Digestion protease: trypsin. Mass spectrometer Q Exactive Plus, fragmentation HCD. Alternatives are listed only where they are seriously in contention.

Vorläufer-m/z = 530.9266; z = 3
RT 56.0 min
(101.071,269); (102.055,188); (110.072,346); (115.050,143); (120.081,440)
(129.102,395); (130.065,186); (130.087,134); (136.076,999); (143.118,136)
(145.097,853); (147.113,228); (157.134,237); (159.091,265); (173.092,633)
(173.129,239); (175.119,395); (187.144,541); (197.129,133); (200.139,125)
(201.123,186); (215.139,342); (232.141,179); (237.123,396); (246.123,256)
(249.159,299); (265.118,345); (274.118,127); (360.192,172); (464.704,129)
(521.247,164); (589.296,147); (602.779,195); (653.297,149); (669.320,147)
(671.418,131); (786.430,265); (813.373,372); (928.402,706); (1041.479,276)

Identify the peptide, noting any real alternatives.
* TALTYIDGSGNWHR, probability 99%

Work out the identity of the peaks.
m/z 175.119: y1
m/z 669.320: y5
m/z 813.373: y7
m/z 928.402: y8
m/z 464.704: y8^2
m/z 1041.479: y9
m/z 521.247: y9^2
m/z 602.779: y10^2
m/z 653.297: y11^2
m/z 173.092: b2
m/z 145.097: a2
m/z 187.144: int LT-28
m/z 197.129: int LT-18
m/z 215.139: int LT
m/z 237.123: int TY-28
m/z 265.118: int TY
m/z 110.072: imm(H)
m/z 136.076: imm(Y)
m/z 159.091: imm(W)

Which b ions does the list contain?
b2.